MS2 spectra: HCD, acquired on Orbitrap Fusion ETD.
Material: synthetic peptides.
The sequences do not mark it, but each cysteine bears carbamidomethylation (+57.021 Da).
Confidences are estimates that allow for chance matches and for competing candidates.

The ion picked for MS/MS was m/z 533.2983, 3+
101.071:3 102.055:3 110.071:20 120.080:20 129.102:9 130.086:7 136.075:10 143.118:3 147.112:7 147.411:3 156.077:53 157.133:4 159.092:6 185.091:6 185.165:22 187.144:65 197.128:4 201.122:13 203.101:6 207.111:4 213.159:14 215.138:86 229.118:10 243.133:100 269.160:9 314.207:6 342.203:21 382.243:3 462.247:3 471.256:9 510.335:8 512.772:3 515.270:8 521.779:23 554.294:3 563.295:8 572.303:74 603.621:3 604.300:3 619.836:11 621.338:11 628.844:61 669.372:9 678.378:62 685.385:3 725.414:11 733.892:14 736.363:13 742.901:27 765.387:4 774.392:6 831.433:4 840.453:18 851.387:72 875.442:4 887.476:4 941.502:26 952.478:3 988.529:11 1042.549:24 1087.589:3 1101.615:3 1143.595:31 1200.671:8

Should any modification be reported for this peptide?
No, none.

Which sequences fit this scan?
IEVLTTTDSQKLLH, confident

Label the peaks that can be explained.
101.071 is imm Q, 102.055 is imm E, 110.071 is imm H, 156.077 is y1, 185.091 is internal TT-H2O, 185.165 is internal VL-CO, 201.122 is internal EV-CO, 203.101 is internal TT, 213.159 is internal VL, 215.138 is a2, 229.118 is internal EV, 243.133 is b2, 269.160 is y2, 314.207 is a3, 342.203 is b3, 382.243 is y3, 462.247 is y8-H2O++, 471.256 is y8++, 510.335 is y4, 512.772 is y9-H2O++, 521.779 is y9++, 563.295 is y10-H2O++, 572.303 is y10++, 619.836 is y11-H2O++, 628.844 is y11++, 669.372 is y12-H2O++, 678.378 is y12++, 733.892 is y13-H2O++, 742.901 is y13++, 840.453 is y7, 941.502 is y8, 1042.549 is y9, 1143.595 is y10

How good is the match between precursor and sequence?
Error +0.5 ppm vs. calculated m/z 533.2980.

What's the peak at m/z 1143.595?
m/z 1143.595 is labelled y10, which refers to the last 10 residues (TTTDSQKLLH), charge 1+.

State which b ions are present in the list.
b2 and b3.